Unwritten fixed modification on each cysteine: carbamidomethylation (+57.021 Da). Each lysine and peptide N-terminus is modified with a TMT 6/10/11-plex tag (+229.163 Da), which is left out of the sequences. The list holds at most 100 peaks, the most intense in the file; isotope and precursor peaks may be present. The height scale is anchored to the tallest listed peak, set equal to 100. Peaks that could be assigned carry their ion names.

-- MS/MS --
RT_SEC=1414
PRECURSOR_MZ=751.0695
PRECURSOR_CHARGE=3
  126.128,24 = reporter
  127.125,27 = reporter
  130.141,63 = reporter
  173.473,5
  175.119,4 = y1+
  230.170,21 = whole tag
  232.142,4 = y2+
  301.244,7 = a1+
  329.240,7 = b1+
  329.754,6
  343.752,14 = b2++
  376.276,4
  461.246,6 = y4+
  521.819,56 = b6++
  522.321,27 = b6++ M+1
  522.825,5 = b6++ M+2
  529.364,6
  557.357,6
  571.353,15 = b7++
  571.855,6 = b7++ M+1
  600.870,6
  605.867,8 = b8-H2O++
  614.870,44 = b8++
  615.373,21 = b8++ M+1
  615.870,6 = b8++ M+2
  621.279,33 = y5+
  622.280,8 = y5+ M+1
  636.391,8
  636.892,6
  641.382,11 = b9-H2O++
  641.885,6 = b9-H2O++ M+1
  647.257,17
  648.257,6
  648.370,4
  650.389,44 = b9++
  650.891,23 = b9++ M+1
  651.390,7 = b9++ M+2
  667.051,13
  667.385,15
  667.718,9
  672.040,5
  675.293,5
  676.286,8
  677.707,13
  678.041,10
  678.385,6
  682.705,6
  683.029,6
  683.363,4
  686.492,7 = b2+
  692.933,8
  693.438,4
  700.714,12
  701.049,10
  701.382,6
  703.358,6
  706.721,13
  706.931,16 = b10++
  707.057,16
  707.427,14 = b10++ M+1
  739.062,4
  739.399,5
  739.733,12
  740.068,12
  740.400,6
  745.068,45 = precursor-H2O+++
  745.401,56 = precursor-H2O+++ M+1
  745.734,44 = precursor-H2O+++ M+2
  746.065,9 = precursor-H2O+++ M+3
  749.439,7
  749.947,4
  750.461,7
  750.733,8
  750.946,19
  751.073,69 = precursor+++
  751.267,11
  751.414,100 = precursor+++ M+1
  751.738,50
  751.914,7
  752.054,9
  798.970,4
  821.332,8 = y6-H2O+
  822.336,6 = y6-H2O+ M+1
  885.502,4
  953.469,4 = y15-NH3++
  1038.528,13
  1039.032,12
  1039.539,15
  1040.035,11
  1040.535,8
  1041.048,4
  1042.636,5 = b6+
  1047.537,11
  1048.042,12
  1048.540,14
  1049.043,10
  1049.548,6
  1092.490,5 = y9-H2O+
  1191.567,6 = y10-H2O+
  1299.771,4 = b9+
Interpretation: VKPGSDVSALW[+31.9898]CQTGR, probability 0.90
Bonds covered: 11 of 15; Protein's organism: Chlamydomonas reinhardtii; Neutral mass: 2250.187 Da; Stretches of unproven order: P3-D6, Q13-T14

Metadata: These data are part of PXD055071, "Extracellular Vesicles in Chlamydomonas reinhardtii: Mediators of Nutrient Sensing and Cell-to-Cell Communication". The sample was taken from Chlamydomonas reinhardtii. Conditions of this sample: material: extracellular vesicles from culture medium. Proteins were proteolysed with trypsin. For these measurements the instrument was Orbitrap Fusion and fragmentation was done by HCD.